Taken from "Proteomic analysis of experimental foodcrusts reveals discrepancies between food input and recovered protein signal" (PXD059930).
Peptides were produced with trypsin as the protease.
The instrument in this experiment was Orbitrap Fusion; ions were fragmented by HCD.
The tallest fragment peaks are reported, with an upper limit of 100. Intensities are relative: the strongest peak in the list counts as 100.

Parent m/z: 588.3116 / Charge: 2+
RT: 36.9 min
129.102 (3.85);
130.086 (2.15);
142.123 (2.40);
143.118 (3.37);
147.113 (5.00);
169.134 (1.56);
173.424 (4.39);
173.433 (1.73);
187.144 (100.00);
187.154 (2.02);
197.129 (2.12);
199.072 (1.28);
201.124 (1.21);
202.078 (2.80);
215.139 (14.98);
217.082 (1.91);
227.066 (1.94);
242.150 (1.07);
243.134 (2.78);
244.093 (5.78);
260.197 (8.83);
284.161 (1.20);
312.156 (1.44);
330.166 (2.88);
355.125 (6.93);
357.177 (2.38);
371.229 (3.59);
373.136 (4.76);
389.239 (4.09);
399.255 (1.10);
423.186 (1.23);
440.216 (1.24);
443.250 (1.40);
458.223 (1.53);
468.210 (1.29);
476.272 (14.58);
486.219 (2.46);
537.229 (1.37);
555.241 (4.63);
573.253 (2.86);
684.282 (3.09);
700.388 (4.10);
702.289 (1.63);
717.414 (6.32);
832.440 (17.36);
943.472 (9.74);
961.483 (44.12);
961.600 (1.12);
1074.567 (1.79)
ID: TLEDQLSELK
ID confidence: 35%
Also possible: TLEDQLSEIK [30%]; TIEDQLSELK [30%]
The I/L forms fit the peaks equally well.
Peak identities for the first candidate:
mz,ion
129.102,y1-18
130.086,y1-17
147.113,y1
187.144,a2
197.129,b2-18
199.072,int SE-18
201.124,int LS
215.139,b2
217.082,int SE
242.150,int QL
243.134,int LE
244.093,int DQ
260.197,y2
312.156,int LSE-18
330.166,int LSE
355.125,int EDQ-18
357.177,int DQL
371.229,y3-18
373.136,int EDQ
389.239,y3
443.250,int LSEL
458.223,int QLSE
476.272,y4
486.219,int LEDQ
700.388,y6-17
717.414,y6
832.440,y7
943.472,y8-18
961.483,y8
1074.567,y9